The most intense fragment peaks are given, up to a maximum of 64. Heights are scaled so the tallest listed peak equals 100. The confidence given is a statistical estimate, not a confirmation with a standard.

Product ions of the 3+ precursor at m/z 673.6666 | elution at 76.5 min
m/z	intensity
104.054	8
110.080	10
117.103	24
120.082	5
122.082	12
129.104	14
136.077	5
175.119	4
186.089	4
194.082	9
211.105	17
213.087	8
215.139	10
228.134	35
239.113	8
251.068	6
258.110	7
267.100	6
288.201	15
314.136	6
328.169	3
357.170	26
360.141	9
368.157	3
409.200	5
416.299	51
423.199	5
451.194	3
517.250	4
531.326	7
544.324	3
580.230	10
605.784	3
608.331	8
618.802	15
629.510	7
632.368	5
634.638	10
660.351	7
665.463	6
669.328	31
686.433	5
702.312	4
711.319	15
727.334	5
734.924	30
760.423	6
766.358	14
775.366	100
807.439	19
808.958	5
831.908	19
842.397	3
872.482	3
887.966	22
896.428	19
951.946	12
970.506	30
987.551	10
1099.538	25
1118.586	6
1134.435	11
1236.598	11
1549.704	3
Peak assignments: 416.30 (y3 +LRK), 531.33 (y4 +D), 807.44 (y6 +FE), 970.51 (y7 +Y), 1099.54 (y8 +E), 1236.60 (y9 +H), 618.80 (y9 2+), 669.33 (y10 2+ +T), 1549.70 (y12 +PD), 775.37 (y12 2+), 831.91 (y13 2+ +L), 896.43 (y14 2+ +E), 228.13 (b2 +VQ), 357.17 (b3 +E), 951.95 (y15-NH3 2+), 211.11 (b2-NH3), 766.36 (b7-NH3), 213.09 (int(PD)), 239.11 (int(TH)), 258.11 (int(QE)), 314.14 (int(PDT)), 368.16 (int(THE)), 451.19 (int(PDTH)), 120.08 (F immonium), 136.08 (Y immonium)
Interpretation: VQELPDTHEYFEDLRK
Match confidence: 0.99
Modified residues: none
Molecular formula: C90H135N23O30
Share of listed intensity explained: 59%
Backbone bonds with an ion: 10 of 15
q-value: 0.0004
Organism: Paramecium tetraurelia
Observed mass: 2017.978 Da
Stretches of unproven order: V1-Q2, P5-D6, F11-E12, L14-K16

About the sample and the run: Sampled organism(s): Paramecium tetraurelia. The sample: material: whole-cell extract; time: beginning of sexual cycle (meiosis); medium: WGP medium, then starved; extract: anti-FLAG immunoprecipitate. The protein sample was treated with trypsin for digestion. What were the spectra measured on? Q Exactive.